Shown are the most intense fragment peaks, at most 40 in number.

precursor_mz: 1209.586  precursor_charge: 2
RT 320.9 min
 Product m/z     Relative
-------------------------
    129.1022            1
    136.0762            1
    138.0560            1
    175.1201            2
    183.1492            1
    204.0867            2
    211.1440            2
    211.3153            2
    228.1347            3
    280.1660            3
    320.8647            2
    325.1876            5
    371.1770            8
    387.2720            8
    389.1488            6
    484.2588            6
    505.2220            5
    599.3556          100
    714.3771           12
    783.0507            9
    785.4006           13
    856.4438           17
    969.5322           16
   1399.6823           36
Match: INPLC(+57.02)LDEFAEM(+15.99)LAADPDLVR (prob. 0.90)
Modifications: carbamidomethylation on C5 and oxidation on M12
Formula: C105H168N26O35S2
Theoretical neutral mass: 2417.1607 Da
Bond coverage: 9 of 20
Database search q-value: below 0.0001
Precursor neutral mass: 2417.157 Da
Residues whose order the peaks leave open: I1-N2, L4-M12, P17-D18, L19-V20
Matched peaks: 175.1201 [y1]; 387.2720 [y3]; 599.3556 [y5]; 714.3771 [y6]; 785.4006 [y7]; 856.4438 [y8]; 969.5322 [y9]; 228.1347 [b2]; 325.1876 [b3]; 183.1492 [internal-PL-CO]; 211.1440 [internal-PL]; 371.1770 [internal-PLC(+57.02)]; 389.1488 [internal-C(+57.02)LD]; 484.2588 [internal-PLC(+57.02)L]

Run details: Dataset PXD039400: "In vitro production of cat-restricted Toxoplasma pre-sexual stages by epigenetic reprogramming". Species listed for the study: Homo sapiens and Toxoplasma gondii RH. The protease used was trypsin. Measurements were performed with Q Exactive HF as the instrument.